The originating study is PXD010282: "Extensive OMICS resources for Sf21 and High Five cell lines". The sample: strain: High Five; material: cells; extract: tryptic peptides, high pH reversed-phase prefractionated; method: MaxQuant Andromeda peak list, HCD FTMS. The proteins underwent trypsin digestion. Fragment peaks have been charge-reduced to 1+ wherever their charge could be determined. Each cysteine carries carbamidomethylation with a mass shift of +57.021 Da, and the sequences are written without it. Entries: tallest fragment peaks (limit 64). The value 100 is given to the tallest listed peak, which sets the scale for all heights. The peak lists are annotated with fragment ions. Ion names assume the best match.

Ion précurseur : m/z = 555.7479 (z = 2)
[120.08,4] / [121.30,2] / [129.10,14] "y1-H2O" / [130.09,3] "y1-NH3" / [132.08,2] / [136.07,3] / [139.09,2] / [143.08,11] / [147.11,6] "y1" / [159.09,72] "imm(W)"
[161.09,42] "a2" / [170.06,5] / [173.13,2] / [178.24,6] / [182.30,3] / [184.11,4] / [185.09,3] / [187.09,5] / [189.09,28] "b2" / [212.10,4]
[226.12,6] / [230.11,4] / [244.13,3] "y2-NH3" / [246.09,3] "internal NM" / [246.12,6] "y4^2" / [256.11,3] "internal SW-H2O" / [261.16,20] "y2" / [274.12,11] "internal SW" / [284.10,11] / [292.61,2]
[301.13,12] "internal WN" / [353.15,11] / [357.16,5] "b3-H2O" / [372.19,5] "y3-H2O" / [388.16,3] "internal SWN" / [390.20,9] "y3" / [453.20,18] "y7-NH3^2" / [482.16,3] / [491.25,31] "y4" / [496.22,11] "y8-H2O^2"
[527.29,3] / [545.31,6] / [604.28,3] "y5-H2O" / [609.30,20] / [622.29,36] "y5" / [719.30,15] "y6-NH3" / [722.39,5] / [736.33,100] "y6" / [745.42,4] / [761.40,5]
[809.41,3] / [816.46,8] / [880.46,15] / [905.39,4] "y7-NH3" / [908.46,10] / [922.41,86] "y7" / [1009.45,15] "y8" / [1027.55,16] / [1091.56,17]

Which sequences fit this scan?
TSWNMTENK
Posterior probability: 99%
Not ruled out: -

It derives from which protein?
ubiquitinyl hydrolase 1 (LOC113501340, A0A7E5WC24, Trichoplusia ni), residues 390 to 398.